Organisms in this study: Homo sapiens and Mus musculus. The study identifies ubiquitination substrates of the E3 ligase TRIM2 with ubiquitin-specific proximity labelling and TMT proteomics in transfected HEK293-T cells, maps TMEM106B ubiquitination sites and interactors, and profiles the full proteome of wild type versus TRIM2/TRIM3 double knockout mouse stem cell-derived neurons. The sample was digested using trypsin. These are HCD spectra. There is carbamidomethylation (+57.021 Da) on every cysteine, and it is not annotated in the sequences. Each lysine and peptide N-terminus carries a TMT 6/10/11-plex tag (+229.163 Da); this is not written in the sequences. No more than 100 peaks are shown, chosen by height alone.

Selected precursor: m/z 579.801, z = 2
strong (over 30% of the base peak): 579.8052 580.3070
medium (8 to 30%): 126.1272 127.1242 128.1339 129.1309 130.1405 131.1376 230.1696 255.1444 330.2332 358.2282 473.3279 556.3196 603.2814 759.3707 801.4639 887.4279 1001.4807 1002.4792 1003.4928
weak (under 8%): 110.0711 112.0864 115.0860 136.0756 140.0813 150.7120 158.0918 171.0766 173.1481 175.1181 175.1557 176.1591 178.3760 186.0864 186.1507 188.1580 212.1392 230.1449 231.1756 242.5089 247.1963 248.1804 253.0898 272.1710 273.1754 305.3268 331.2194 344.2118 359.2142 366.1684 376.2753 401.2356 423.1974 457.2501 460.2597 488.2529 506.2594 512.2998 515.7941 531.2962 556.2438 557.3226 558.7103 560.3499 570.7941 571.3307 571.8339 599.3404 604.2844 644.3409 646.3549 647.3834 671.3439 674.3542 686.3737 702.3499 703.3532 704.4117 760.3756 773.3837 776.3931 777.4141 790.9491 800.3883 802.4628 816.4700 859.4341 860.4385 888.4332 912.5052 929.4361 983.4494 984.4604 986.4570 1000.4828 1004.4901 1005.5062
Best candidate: EEDVGQPR
Match probability: 0.99
Theoretical neutral mass: 1157.5880 Da
Cleavages seen: 7 of 7
Measured neutral mass: 1157.587 Da
Order taken from the database: none
What each peak is: 175.1181 (y1) | 272.1710 (y2) | 457.2501 (y4) | 556.3196 (y5) | 671.3439 (y6) | 800.3883 (y7) | 359.2142 (b1) | 488.2529 (b2) | 603.2814 (b3) | 702.3499 (b4) | 759.3707 (b5) | 887.4279 (b6) | 158.0918 (y1-NH3) | 255.1444 (y2-NH3) | 331.2194 (a1) | 460.2597 (a2) | 674.3542 (a4) | 859.4341 (a6) | 570.7941 (parent-H2O²⁺) | 186.0864 (int(GQ)) | 112.0864 (immonium R-NH3) | 230.1696 (tag ion) | 126.1272 (reporter ion) | 127.1242 (reporter ion) | 128.1339 (reporter ion) | 129.1309 (reporter ion) | 130.1405 (reporter ion) | 131.1376 (reporter ion) | 231.1756 (tag ion iso1) | 273.1754 (y2 iso1) | 557.3226 (y5 iso1) | 604.2844 (b3 iso1) | 703.3532 (b4 iso1) | 760.3756 (b5 iso1) | 860.4385 (a6 iso1) | 888.4332 (b6 iso1)